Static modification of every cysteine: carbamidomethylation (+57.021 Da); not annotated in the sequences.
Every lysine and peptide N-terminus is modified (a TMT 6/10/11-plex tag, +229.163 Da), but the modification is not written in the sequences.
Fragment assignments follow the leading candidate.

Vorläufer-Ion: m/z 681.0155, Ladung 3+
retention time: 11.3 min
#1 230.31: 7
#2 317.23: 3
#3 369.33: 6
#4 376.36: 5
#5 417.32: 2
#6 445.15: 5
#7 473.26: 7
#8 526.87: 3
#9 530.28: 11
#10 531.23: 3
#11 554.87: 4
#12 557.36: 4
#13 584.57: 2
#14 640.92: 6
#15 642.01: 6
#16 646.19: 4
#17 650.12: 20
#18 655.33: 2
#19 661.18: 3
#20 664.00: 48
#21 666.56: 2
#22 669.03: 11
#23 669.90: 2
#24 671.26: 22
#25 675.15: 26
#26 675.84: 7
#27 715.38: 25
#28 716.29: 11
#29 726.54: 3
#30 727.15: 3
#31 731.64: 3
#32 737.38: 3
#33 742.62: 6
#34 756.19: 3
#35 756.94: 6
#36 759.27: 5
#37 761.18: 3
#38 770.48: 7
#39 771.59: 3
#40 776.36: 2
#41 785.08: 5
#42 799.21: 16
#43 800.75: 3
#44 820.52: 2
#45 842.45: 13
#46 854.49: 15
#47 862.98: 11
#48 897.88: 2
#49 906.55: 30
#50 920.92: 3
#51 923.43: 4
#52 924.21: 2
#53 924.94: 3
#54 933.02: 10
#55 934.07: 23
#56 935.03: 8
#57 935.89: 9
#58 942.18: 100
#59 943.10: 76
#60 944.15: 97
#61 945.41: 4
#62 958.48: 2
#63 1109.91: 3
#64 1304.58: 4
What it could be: unknown
Observed mass: 2040.025 Da

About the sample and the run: Species listed for the study: Homo sapiens and Mus musculus. Recorded for this sample: material: sorted blood reticulocytes; method: TMT multiplexed, SPS-MS3 with FAIMS; fraction: BPRP fraction 11. Protease for the digest: trypsin. Peptide fragmentation: CID. MS2 resolution: low (0.5 m/z tolerance).